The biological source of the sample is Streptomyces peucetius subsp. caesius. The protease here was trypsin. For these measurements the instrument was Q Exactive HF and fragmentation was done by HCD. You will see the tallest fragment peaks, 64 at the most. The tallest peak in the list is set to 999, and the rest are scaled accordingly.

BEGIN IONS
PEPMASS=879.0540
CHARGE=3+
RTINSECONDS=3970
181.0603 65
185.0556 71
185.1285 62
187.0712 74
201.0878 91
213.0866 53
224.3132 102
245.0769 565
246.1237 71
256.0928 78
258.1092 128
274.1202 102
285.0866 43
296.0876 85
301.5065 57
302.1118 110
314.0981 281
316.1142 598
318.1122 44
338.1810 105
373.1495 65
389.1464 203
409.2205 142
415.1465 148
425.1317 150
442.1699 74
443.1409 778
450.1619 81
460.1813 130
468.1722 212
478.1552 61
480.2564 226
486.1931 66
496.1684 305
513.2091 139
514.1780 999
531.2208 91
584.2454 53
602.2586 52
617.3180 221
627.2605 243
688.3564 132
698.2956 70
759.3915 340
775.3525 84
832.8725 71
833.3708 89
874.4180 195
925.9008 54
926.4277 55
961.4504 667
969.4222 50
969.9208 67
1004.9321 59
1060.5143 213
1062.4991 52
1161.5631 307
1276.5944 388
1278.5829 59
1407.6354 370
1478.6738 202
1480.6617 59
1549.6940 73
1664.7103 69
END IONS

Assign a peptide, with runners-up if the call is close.
(pyro)-QSDEALASWDAAMDTVSDAAHAAYR, 99%

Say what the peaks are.
- b2-H2O, 181.0603
- internal AL, 185.1285
- internal DA, 187.0712
- internal EA, 201.0878
- internal DE, 245.0769
- internal SW-CO, 246.1237
- internal DAA, 258.1092
- internal SW, 274.1202
- b3-H2O, 296.0876
- internal WD, 302.1118
- b3, 314.0981
- internal DEA, 316.1142
- internal AMD, 318.1122
- y2, 338.1810
- internal WDA, 373.1495
- internal SWD, 389.1464
- y3, 409.2205
- a4, 415.1465
- b4-H2O, 425.1317
- b4, 443.1409
- internal ASWD, 460.1813
- y4, 480.2564
- b5-H2O, 496.1684
- b5, 514.1780
- y5, 617.3180
- b6, 627.2605
- y6, 688.3564
- b7, 698.2956
- y7, 759.3915
- y15++, 775.3525
- y16++, 832.8725
- y16++ isotope, 833.3708
- y8, 874.4180
- y17++, 925.9008
- y9, 961.4504
- y18++, 969.4222
- y18++ isotope, 969.9208
- y19++, 1004.9321
- y10, 1060.5143
- y11, 1161.5631
- y12, 1276.5944
- y13, 1407.6354
- y14, 1478.6738
- y15, 1549.6940
- y16, 1664.7103

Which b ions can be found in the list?
b3, b4, b5, b6 and b7.

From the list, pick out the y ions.
y2, y3, y4, y5, y6, y7, y8, y9, y10, y11, y12, y13, y14, y15, y16, y17, y18 and y19.